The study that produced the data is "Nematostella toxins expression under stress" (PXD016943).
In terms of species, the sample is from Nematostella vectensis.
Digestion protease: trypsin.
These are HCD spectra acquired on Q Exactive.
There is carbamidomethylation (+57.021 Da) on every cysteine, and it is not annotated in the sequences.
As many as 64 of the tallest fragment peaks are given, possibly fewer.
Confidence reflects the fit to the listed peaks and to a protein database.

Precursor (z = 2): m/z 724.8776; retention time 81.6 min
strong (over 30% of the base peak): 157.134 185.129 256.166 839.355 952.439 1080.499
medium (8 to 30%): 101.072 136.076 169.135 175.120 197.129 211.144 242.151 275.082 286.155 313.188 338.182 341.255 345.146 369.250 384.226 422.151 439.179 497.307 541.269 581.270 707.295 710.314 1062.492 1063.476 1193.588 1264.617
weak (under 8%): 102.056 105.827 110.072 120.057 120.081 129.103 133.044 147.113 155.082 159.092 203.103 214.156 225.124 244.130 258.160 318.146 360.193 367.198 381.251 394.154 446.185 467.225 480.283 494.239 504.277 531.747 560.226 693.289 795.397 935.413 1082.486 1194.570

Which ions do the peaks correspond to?
175.12 is y1, 338.18 is y2, 467.23 is y3, 581.27 is y4, 710.31 is y5, 839.36 is y6, 952.44 is y7, 1080.50 is y8, 1193.59 is y9, 1264.62 is y10, 185.13 is b2, 256.17 is b3, 369.25 is b4, 497.31 is b5, 693.29 is y5-NH3, 935.41 is y7-NH3, 1062.49 is y8-H2O, 1063.48 is y8-NH3, 531.75 is y8-H2O^2, 480.28 is b5-NH3, 157.13 is a2, 341.26 is a4, 214.16 is IQ-CO internal, 242.15 is IQ internal, 313.19 is AIQ internal, 384.23 is AAIQ internal, 101.07 is immonium Q, 102.06 is immonium E, 136.08 is immonium Y

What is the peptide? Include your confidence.
LAAIQLEENEYR, confident, 99%

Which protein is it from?
Myosin motor domain-containing protein (NEMVEDRAFT_v1g60683, A7RUF8), residues 28 to 39.